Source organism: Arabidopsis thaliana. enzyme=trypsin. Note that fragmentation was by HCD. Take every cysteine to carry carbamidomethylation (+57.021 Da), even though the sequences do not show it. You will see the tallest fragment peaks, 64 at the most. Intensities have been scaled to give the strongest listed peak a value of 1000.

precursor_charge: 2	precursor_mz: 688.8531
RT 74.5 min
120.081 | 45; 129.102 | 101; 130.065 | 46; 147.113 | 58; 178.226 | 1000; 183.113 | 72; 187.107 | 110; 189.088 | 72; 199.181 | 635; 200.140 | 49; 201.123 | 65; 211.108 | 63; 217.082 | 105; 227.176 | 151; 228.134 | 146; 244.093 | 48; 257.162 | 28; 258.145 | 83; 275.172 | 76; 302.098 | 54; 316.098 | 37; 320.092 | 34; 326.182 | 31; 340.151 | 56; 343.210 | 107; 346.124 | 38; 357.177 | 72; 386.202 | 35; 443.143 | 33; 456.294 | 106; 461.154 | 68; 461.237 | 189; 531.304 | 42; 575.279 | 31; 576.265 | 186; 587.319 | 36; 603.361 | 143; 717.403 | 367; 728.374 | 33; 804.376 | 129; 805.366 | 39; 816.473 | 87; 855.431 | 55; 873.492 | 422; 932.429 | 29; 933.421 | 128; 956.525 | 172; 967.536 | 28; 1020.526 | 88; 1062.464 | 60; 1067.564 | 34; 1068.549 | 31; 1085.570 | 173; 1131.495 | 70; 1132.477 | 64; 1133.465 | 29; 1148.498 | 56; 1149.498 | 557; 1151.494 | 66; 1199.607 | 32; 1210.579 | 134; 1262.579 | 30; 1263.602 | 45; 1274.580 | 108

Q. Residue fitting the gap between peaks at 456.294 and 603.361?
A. Peak-to-peak difference 147.067; matches phenylalanine (F), residue mass 147.068.

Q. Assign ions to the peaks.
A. 120.081 imm F, 187.107 y2, 200.140 a2, 211.108 b2-NH3, 228.134 b2, 326.182 y3-NH3, 340.151 b3-NH3, 343.210 y3, 357.177 b3, 456.294 y4, 531.304 internal-NFLR, 603.361 y5, 717.403 y6, 816.473 y7, 873.492 y8, 956.525 y9-CH4SO, 1020.526 y9, 1085.570 y10-CH4SO, 1263.602 y11

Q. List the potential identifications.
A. LNEM[Oxidation]GVNFLRPA 0.99

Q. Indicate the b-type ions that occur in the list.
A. b2 and b3.

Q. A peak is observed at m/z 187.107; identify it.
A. The ion observed at m/z 187.107 is y2. It represents the last 2 residues (PA), charge 1+.